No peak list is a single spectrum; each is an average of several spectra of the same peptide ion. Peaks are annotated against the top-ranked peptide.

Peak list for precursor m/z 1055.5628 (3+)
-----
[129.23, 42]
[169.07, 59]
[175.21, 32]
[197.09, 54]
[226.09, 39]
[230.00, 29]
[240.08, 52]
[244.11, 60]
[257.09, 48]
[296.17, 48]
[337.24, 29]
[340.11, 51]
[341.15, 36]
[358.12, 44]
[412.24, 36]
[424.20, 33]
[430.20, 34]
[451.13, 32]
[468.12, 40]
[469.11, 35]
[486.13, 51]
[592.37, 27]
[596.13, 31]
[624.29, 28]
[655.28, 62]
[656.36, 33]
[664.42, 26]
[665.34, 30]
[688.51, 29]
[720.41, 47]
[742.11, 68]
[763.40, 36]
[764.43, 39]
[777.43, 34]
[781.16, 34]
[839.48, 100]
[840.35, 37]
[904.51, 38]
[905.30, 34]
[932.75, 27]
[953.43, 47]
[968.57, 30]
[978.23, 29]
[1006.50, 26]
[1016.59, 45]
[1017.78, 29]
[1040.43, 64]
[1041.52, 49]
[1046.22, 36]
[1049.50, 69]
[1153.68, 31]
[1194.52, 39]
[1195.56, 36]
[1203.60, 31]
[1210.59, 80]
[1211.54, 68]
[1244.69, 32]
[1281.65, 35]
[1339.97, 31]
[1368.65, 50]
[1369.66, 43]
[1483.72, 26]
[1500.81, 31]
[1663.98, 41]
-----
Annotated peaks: y2+ = 244.11; y3+ = 430.20; y5+ = 655.28; y7+ = 839.48; y11+ = 1211.54; y13+ = 1369.66; b2+ = 257.09; b3+ = 358.12; b4+ = 486.13; b9+ = 1006.50; b15+ = 1500.81; b28++ = 1368.65; y2-H2O+ = 226.09; b2-NH3+ = 240.08; b3-H2O+ = 340.11; b6-H2O+ = 664.42; b7-H2O+ = 763.40; b15-NH3+ = 1483.72; p-H2O+++ = 1049.50; y5+ 13C = 656.36; y7+ 13C = 840.35
Call: QQTQPVVKPSPAPAAPVVSAGISN[Deamidated]PSPQWPK, 0.90; or QQTQPVVKPSPAPAAPVVSAGISNPSPQ[Deamidated]WPK, 0.05
Mods: deamidation on N24
Calculated monoisotopic mass: 3163.6666 Da
Bond coverage: 11 of 30
Residues the ladder does not order: P5-P9, S10-A15, P16-V18, S19-A20, G21-N24, P25-S26, P27-Q28, P30-K31

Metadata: Sample from Zea mays. Acquired with HCD fragmentation. Fragment masses are of low resolution, good to about 0.5 m/z.